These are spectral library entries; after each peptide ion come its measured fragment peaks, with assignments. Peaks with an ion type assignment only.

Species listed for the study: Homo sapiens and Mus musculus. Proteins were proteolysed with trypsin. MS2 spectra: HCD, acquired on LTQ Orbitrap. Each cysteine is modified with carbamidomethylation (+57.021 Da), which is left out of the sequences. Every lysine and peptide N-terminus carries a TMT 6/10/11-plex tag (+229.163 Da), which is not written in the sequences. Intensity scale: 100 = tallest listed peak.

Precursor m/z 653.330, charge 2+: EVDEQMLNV
118.086 1 y1
214.118 2 y2-H2O
215.102 13 y2-NH3
217.137 4 int. ML-CO
228.134 4 int. LN
230.170 14 tag ion
232.129 9 y2
240.098 2 int. EQ-H2O
245.077 3 int. DE
245.132 1 int. ML
258.108 1 int. EQ
331.218 3 a1
359.213 13 b1
430.286 3 a2
440.270 2 b2-H2O
458.281 14 b2
555.297 1 b3-H2O
573.308 53 b3
674.355 8 a4
702.350 44 b4
802.413 24 a5
812.398 3 b5-H2O
813.383 1 b5-NH3
830.409 100 b5
933.454 9 a6
944.422 3 b6-NH3
961.449 26 b6
1046.538 1 a7
1074.531 2 b7
Match confidence: confident

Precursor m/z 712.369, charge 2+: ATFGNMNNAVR
112.087 6 imm R-NH3
120.081 9 imm F
158.092 18 y1-NH3
175.119 70 y1
229.093 6 int. NN
230.170 100 tag ion
246.090 6 int. NM
257.160 7 y2-NH3
273.212 22 a1
274.187 6 y2
300.130 6 int. NNA
301.207 27 b1
319.140 7 int. FGN
345.224 11 y3
374.260 7 a2
402.255 17 b2
442.240 7 y4-NH3
459.267 7 y4
521.329 7 a3
549.323 16 b3
556.283 6 y5-NH3
606.344 20 b4
692.393 10 a5
704.349 6 y6
720.387 62 b5
801.365 6 y7-NH3
823.432 8 a6
851.427 22 b6
875.412 13 y8
965.470 19 b7
1022.481 16 y9
1079.510 17 b8
1123.527 24 y10
1150.547 7 b9
Match confidence: confident